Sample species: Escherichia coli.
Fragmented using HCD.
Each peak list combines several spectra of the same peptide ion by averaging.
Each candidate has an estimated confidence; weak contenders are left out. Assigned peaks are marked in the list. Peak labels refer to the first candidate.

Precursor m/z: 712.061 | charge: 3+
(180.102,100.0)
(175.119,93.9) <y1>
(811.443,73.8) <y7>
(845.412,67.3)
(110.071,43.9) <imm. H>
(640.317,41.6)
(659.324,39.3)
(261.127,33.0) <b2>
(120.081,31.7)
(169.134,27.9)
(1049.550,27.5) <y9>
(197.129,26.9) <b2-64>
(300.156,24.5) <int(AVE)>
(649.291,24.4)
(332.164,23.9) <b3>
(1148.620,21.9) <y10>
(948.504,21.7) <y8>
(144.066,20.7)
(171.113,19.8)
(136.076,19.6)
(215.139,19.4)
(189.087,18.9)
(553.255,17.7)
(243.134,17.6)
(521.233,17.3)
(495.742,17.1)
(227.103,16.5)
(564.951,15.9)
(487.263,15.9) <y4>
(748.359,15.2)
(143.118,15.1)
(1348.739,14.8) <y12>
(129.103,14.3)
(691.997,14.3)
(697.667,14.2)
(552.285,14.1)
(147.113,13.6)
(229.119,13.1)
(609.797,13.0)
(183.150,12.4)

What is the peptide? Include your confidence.
LM[Oxidation]AVELLTVVTHPLNPSQR (firm, 99%)

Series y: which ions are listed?
y1, y4, y7, y8, y9, y10 and y12.

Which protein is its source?
Cyclic di-GMP phosphodiesterase PdeH (pdeH, P37646), residues 44 to 62.

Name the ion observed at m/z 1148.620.
At m/z 1148.620: y10, corresponding to the last 10 residues (VTHPLNPSQR), charge 1+.